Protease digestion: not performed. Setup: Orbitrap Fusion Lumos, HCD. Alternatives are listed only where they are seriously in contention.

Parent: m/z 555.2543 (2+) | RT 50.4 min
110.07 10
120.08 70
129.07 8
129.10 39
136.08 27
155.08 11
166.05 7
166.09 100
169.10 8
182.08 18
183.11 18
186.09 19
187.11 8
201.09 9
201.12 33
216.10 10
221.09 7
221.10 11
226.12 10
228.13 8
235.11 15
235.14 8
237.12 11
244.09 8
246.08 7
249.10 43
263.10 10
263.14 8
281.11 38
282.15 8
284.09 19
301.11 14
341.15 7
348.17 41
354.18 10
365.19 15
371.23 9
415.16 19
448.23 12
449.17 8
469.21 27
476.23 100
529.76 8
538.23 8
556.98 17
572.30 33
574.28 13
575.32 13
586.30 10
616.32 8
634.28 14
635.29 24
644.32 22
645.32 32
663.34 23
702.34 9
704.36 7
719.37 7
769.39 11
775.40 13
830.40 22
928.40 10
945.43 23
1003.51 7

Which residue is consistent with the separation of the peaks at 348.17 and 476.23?
gap=128.06; residue=glutamine (Q); residue mass=128.06

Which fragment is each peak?
166.09: y1
281.11: y2
634.28: y6
249.10: b2
348.17: b3
476.23: b4
644.32: b6
263.10: y2-H2O
449.17: y4-NH3
221.10: a2
448.23: a4
616.32: a6
226.12: internal PAG
301.11: internal GQD
354.18: internal QPAG
365.19: internal HVQ
469.21: internal PAGQD
110.07: H immonium
120.08: F immonium

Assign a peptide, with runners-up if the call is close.
(pyro)-QHVQPAGQDF, probability 99%

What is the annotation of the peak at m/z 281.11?
Peak m/z 281.11 -> y2: the last 2 residues (DF), charge 1+.

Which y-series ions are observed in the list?
y1, y2 and y6.

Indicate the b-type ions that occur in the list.
b2, b3, b4 and b6.